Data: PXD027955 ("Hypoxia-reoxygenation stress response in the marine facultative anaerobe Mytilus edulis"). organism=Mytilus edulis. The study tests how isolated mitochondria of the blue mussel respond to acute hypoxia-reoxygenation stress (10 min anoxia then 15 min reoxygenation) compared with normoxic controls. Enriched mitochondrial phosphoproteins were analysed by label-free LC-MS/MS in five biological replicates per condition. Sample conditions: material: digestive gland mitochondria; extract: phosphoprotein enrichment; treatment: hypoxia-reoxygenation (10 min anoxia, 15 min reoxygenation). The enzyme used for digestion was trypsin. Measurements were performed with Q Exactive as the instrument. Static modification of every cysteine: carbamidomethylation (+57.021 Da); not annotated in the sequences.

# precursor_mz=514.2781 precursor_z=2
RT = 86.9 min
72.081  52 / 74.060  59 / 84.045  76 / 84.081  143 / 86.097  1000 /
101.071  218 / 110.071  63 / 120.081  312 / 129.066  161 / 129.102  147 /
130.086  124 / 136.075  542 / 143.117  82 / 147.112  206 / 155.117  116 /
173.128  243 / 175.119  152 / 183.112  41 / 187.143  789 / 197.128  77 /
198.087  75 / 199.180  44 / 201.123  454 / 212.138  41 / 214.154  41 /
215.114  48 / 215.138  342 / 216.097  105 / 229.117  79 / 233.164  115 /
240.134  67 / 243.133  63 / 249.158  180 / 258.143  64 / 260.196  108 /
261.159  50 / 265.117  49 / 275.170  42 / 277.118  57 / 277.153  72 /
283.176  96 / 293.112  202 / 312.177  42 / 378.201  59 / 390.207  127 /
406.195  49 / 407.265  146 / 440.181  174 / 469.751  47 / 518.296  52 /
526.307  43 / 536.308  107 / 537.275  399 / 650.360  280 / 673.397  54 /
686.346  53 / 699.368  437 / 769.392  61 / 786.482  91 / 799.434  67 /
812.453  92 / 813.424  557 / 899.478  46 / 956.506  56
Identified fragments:
  84.045 immonium E-H2O
  84.081 immonium K-NH3
  86.097 immonium L/I
  101.071 a2
  120.081 immonium F
  129.066 b2
  129.102 y1-H2O
  130.086 y1-NH3
  136.075 immonium Y
  147.112 y1
  198.087 b3-H2O
  216.097 b3
  240.134 int. GSL-H2O
  258.143 int. GSL
  260.196 y2
  406.195 int. LYE
  407.265 y3
  440.181 int. YEF
  469.751 y8-H2O^2+
  518.296 y4-H2O
  536.308 y4
  699.368 y5
  812.453 y6
  899.478 y7
  956.506 y8
Suggested sequence: AGSLYEFIK
Confidence: high
Mods: none
Molecular formula: C49H74N10O14
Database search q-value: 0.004
Protein: SLC3A1 (MEDL_23333, A0A8S3RII7)
Protein's organism: Mytilus edulis
Measured neutral mass: 1026.542 Da
Residues whose order the peaks leave open: none